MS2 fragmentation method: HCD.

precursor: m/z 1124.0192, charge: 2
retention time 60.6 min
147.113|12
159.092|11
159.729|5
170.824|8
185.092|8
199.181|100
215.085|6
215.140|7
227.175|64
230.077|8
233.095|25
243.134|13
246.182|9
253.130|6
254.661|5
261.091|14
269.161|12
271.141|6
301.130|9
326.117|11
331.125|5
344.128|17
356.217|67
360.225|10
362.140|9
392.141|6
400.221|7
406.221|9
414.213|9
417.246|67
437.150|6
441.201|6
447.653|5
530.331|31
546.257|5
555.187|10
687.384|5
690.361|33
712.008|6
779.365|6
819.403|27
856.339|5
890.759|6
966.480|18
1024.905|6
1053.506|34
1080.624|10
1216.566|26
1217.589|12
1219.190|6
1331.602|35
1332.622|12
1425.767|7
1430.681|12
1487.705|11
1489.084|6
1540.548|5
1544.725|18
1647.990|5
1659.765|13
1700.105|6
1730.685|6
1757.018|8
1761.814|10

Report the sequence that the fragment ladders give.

Precursor m/z = 1124.0192, charge = 2+, neutral mass = 2246.024 Da.

Start at 19.018 (water plus a proton) and follow the y series from the C-terminus:
y1 147.113: +128.095 = K
y2 246.182: +99.069 = V
y3 360.225: +114.043 = N
y4 417.246: +57.021 = G
y5 530.331: +113.085 = L/I
y6 690.361: +160.030 = C(+57.02)
y7 819.403: +129.042 = E
y8 966.480: +147.077 = F
y9 1053.506: +87.026 = S
y10 1216.566: +163.060 = Y
y11 1331.602: +115.036 = D
y12 1430.681: +99.079 = V
y13 1487.705: +57.024 = G
y14 1544.725: +57.020 = G
MH+ exceeds the last y ion by 702.31, corresponding to a stretch of undetermined residues

With a proton (1.007) as the starting point, the b ladder from the N-terminus reads:
b2 227.175: +226.168 = a gap consistent with L/I + L/I
b3 356.217: +129.042 = E

Across the two ladders, b 356.217 to the complement of y 1544.725: 347.10 = a stretch of undetermined residues

Together the steps give [gap 226.168]E[gap 347.10]GGVDYSFEC[+57.0215]LGNVK, with each open stretch written as its mass. Leu and Ile weigh the same, so both are written L.

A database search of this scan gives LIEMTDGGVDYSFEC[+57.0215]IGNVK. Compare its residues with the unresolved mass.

226.168 Da is LI, whose residues add up to 226.168.
347.10 Da is MTD, whose residues add up to 347.115.
Peptide mass: 2246.024 Da (calculated).

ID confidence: almost certain, 99%
Annotated peaks: 199.181 -> a2 | 356.217 -> b3 | 417.246 -> y4 | 227.175 -> b2 | 1331.602 -> y11 | 1053.506 -> y9 | 690.361 -> y6 | 530.331 -> y5 | 819.403 -> y7 | 1216.566 -> y10 | 233.095 -> internal-MT | 1544.725 -> y14 | 966.480 -> y8 | 344.128 -> internal-EMT-H2O | 261.091 -> internal-EM | 243.134 -> internal-IE | 1430.681 -> y12 | 147.113 -> y1 | 1487.705 -> y13 | 360.225 -> y3 | 246.182 -> y2 | 362.140 -> internal-EMT | 230.077 -> internal-DGG | 400.221 -> y4-NH3 | 215.140 -> internal-IE-CO | 271.141 -> internal-GNV | 215.085 -> internal-MT-H2O | 437.150 -> internal-FEC[+57.0215] | 331.125 -> internal-TDGG